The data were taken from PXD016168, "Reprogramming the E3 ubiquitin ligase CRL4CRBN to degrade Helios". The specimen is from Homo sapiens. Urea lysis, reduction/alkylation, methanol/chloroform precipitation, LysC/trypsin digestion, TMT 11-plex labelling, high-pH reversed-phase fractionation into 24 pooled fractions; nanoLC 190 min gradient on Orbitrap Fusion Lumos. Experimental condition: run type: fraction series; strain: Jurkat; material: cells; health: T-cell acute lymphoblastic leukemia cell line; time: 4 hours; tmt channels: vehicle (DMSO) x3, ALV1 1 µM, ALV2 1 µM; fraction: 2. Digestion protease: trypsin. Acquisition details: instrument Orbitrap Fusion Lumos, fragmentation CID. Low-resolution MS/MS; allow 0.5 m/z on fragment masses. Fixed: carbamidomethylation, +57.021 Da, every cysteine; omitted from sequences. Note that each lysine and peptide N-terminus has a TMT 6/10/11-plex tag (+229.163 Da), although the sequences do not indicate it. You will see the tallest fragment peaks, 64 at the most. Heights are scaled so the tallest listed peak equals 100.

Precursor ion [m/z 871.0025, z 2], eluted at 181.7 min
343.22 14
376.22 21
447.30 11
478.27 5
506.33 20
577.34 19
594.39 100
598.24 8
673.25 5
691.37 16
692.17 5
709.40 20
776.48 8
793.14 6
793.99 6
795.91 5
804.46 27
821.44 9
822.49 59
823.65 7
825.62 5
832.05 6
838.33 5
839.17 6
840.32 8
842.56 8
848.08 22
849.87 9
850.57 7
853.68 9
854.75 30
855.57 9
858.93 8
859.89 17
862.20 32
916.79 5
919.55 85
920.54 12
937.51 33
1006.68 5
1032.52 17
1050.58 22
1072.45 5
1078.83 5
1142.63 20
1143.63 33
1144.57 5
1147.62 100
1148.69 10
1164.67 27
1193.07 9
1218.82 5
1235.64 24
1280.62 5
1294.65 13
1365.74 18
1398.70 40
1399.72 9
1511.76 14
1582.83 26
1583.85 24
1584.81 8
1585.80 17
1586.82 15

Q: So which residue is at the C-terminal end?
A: The residue is lysine (K).

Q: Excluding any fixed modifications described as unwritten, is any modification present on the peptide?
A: Modifications to report: none.

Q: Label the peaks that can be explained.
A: 594.39 (y3); 1147.62 (b8); 919.55 (b6); 822.49 (y5); 1398.70 (y10); 937.51 (y6); 862.20 (prec-H2O^2+); 804.46 (b5); 1164.67 (y8); 1235.64 (y9); 1050.58 (y7); 376.22 (y1); 709.40 (y4); 506.33 (b2); 577.34 (b3); 1365.74 (b10); 1032.52 (b7); 691.37 (b4); 343.22 (b1); 1294.65 (b9); 920.54 (b6 13C); 447.30 (y2); 1148.69 (b8 13C); 1399.72 (y10 13C); 776.48 (a5); 823.65 (y5 13C); 692.17 (b4 13C); 478.27 (a2); 673.25 (b4-H2O)

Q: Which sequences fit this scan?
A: LYANLDLDFAK (0.99)